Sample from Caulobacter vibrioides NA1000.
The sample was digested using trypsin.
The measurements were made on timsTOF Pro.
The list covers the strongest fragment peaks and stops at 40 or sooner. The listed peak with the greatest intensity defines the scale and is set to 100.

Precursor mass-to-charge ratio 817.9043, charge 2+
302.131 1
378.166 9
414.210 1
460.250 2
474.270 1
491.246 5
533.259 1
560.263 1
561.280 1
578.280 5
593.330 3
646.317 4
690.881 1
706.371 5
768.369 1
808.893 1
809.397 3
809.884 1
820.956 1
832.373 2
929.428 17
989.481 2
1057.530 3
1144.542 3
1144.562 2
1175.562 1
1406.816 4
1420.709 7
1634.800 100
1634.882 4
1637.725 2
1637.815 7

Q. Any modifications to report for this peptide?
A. None.

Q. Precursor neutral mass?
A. It comes to 1633.794 Da, via (m/z − 1.00728) × 2.

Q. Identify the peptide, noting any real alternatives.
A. VDYLSKPADADDVAR
Confidence: confident

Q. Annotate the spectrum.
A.
ion	m/z
b3+	378.166
y4+	460.250
b4+	491.246
b5-H2O+	560.263
b5+	578.280
y6+	646.317
b6+	706.371
y14++	768.369
precursor-H2O++	808.893
precursor-NH3++	809.397
y8+	832.373
y9+	929.428
b9+	989.481
y10+	1057.530
y11+	1144.562
b11+	1175.562
y13+	1420.709
precursor+	1634.800